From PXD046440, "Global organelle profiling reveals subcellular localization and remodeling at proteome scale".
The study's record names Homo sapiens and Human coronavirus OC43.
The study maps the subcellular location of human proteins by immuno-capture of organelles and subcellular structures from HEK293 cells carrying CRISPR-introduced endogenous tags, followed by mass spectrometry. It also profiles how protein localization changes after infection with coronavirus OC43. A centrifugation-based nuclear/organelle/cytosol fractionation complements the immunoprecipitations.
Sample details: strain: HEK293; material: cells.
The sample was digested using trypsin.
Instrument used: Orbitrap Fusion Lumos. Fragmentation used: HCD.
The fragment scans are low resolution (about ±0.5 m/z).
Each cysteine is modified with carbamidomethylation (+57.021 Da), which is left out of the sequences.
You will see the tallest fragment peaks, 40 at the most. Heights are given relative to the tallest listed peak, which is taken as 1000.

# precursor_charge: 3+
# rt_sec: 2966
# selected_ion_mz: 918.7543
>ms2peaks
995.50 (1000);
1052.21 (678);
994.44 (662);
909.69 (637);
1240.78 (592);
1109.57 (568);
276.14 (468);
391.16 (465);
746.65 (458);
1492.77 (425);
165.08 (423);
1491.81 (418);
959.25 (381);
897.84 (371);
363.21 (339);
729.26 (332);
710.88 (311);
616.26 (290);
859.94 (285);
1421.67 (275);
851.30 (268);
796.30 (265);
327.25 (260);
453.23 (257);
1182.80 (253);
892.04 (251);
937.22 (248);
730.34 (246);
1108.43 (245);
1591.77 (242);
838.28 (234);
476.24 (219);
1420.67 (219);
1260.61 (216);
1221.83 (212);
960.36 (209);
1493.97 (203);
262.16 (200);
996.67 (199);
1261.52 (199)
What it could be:
* M[Oxidation]QDFDGQVVQVACGQDHSLFLTDK | 0.99
Formula: C117H180N32O41S2
Monoisotopic mass: 2753.2425 Da
Matched intensity: 51%
Bonds covered: 14 of 23
From protein: RCC1-like G exchanging factor-like protein (RCC1L, Q96I51)
Protein positions: 225-248
Organism: Homo sapiens
Precursor neutral mass: 2753.241 Da
Order not fixed by the main ion series: M1-Q2, F4-D5, G6-Q7, G14-D16, H17-F20, D23-K24
Peak assignments:
y2: 262.16
b2: 276.14
b5++: 327.25
y3: 363.21
b3: 391.16
y4: 476.24
y12++: 710.88
y13++: 746.65
y14++: 796.30
b7: 838.28
y15-H2O++ or y15-NH3++: 851.30
y15++: 859.94
b16++: 897.84
y16++: 909.69
b8: 937.22
y17++: 959.25
y21++: 1182.80
y11: 1260.61
y11 13C: 1261.52
y12: 1420.67
y13: 1491.81
y13 13C: 1492.77